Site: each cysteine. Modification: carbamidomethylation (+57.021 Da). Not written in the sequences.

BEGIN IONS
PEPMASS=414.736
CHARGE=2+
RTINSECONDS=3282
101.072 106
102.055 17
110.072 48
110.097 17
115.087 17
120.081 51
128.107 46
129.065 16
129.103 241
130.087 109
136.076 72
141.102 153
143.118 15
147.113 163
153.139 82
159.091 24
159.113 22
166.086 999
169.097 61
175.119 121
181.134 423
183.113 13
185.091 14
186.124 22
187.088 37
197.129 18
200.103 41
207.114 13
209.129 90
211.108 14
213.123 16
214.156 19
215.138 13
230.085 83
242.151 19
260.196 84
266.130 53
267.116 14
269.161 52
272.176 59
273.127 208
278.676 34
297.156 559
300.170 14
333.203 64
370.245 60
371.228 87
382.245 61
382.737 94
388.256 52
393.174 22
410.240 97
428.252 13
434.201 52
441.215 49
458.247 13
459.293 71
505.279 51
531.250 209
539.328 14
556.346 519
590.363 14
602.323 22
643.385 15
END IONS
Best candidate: (+26)-VM(ox)PAQLK (fairly high)
Calculated monoisotopic mass: 827.4575 Da; Backbone bonds with an ion: 5 of 6; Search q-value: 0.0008; Species: Homo sapiens; Order taken from the database: V1-M2
Ion assignments:
* 101.07 = immonium Q
* 129.10 = y_1-H2O
* 130.09 = y_1-NH3
* 147.11 = y_1
* 209.13 = b_2-CH4SO
* 260.20 = y_2
* 273.13 = b_2
* 278.68 = y_5++
* 297.16 = int PAQ
* 370.25 = y_3-H2O
* 371.23 = y_3-NH3
* 382.74 = precursor-CH4SO++
* 388.26 = y_3
* 410.24 = int PAQL
* 441.22 = b_4
* 459.29 = y_4
* 505.28 = b_5-CH4SO
* 556.35 = y_5

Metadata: The sample originates from Homo sapiens. Recorded for this sample: strain: HCT116; material: cells; genotype: PSMD6-EGFP-3xFLAG knock-in (homozygous); treatment: formaldehyde cross-linking 0.2%; extract: anti-FLAG pull-down, FLAG peptide elution. Cleavage enzyme: trypsin. Instrument = Q Exactive; fragmentation = HCD.